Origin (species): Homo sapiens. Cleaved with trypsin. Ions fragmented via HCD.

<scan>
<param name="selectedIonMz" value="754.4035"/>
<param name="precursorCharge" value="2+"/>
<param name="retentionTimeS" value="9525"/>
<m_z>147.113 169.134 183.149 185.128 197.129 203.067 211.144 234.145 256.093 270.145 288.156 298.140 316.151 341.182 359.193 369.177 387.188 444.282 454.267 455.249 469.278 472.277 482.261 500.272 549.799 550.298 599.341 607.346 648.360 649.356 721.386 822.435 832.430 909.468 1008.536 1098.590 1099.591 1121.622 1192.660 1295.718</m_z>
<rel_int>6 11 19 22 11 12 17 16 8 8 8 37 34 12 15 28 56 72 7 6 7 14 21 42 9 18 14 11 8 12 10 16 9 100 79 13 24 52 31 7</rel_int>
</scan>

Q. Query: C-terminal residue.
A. It is lysine (K).

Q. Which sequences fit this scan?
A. N[+0.9840]SIALVSTNYPLSK - 0.99

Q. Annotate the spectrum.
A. 147.113 y1 | 234.145 y2 | 444.282 y4 | 607.346 y5 | 721.386 y6 | 822.435 y7 | 909.468 y8 | 1008.536 y9 | 1121.622 y10 | 1192.660 y11 | 203.067 b2 | 316.151 b3 | 387.188 b4 | 500.272 b5 | 599.341 b6 | 298.140 b3-H2O | 369.177 b4-H2O | 482.261 b5-H2O | 288.156 a3 | 359.193 a4 | 472.277 a5 | 183.149 internal PL-CO | 185.128 internal IA | 211.144 internal PL